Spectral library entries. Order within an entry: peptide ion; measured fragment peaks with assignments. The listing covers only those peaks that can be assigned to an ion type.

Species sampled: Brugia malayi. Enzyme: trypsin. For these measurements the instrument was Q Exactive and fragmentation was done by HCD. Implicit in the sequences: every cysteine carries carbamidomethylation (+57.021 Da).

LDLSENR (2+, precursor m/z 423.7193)
-----
102.0550 (4) "imm E"
112.0868 (6) "imm R-NH3"
158.0921 (10) "y1-NH3"
175.1184 (19) "y1"
189.0863 (2) "int SE-CO"
199.0709 (2) "int SE-H2O"
201.1226 (54) "a2"
217.0808 (9) "int SE"
229.1174 (47) "b2"
272.1344 (19) "y2-NH3"
289.1606 (31) "y2"
300.6572 (1) "y5-H2O(2+)"
309.6632 (2) "y5(2+)"
342.2021 (3) "b3"
400.1923 (2) "y3-H2O"
411.2207 (1) "b4-H2O"
414.7117 (1) "precursor-H2O(2+)"
418.2027 (16) "y3"
488.2076 (6) "y4-NH3"
505.2348 (69) "y4"
600.3087 (2) "y5-H2O"
601.2928 (2) "y5-NH3"
618.3181 (100) "y5"
715.3331 (6) "y6-H2O"
733.3448 (64) "y6"
-----
Chance of being right: 99%